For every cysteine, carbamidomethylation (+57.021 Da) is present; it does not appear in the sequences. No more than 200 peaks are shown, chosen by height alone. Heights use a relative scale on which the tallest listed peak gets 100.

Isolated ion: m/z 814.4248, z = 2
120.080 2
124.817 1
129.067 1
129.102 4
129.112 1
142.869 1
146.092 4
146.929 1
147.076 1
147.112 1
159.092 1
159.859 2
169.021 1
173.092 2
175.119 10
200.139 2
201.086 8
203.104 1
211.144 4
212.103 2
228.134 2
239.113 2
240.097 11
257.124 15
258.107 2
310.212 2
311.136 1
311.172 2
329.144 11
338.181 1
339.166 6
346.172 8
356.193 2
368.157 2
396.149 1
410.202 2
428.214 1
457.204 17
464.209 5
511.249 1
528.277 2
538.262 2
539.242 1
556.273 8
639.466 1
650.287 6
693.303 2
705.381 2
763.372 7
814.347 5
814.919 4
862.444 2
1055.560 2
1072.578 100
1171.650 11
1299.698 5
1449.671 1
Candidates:
1) AEQQVPLVLWSSDR | 99%
Modified residues: none
Molecular formula: C72H114N20O23
Precursor error: -0.9 ppm
Intensity explained: 79%
Observed mass: 1626.835 Da
Cleavage: one end was not made by the enzyme
Stretches of unproven order: A1-E2, P6-L7, S11-D13
Marked peaks: 1072.58 [y9]; 457.20 [b4]; 257.12 [QQ internal]; 240.10 [EQ-H2O internal]; 1171.65 [y10]; 329.14 [b3]; 175.12 [y1]; 201.09 [b2]; 556.27 [b5]; 763.37 [y6]; 650.29 [y5]; 1299.70 [y11]; 464.21 [y4]; 211.14 [PL internal]; 310.21 [VPL internal]; 862.44 [y7]; 356.19 [QQV internal]; 528.28 [y9-NH3++]; 538.26 [b5-H2O]; 200.14 [QV-CO internal]; 705.38 [y12-H2O++]; 173.09 [a2]; 258.11 [EQ internal]; 1055.56 [y9-NH3]; 228.13 [QV internal]; 311.14 [b3-H2O]; 539.24 [b5-NH3]; 129.11 [immonium R]; 159.09 [immonium W]

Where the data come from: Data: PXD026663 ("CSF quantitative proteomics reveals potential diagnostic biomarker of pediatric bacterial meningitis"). Sample: Homo sapiens. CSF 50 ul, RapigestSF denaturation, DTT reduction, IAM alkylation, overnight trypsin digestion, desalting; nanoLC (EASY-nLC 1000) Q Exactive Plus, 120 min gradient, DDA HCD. Sample details: material: cerebrospinal fluid. The digesting enzyme was trypsin. Peaks come from MaxQuant's processed lists, in which most multiply charged fragments are given as 1+.